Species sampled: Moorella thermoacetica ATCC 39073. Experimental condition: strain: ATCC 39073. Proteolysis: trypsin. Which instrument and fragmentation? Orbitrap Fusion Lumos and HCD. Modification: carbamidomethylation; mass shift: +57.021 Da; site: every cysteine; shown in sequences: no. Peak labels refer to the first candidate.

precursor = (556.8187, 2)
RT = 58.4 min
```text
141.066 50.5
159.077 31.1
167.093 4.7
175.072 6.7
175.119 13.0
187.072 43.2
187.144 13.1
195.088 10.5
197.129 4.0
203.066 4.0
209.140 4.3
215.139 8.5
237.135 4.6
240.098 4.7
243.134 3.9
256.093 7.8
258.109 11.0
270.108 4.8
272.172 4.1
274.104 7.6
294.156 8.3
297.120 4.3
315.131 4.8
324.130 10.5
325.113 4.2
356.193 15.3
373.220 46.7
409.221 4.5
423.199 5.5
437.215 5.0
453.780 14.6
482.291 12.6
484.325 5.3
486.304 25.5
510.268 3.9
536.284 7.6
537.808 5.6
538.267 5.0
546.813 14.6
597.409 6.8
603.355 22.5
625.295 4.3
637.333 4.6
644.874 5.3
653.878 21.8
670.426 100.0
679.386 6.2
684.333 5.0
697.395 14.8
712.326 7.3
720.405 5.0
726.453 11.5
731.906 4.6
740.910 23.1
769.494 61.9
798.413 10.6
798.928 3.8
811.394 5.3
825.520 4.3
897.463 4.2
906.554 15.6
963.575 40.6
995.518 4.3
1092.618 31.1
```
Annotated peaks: y1 = 175.119; y2 = 272.172; y4 = 484.325; y5 = 597.409; y6 = 726.453; y7 = 825.520; b2 = 159.077; b2-H2O = 141.066; b3-H2O = 270.108
Possible identities:
  GTEVEIVIPR: very strong, 99%
Elemental formula: C49H85N13O16 | Calculated monoisotopic mass: 1111.6237 Da | Intensity explained: 15% | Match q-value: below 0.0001 | Residues whose order the peaks leave open: G1-T2, V7-I8
Likely co-fragmented peptide: ADSSTLEGHVLALPTR (3+, m/z 556.30): b2 = 187.072; b3 = 274.104; y3 = 373.220; y4 = 486.304; y6 = 670.426; y7 = 769.494; y8 = 906.554; y9 = 963.575; y10 = 1092.618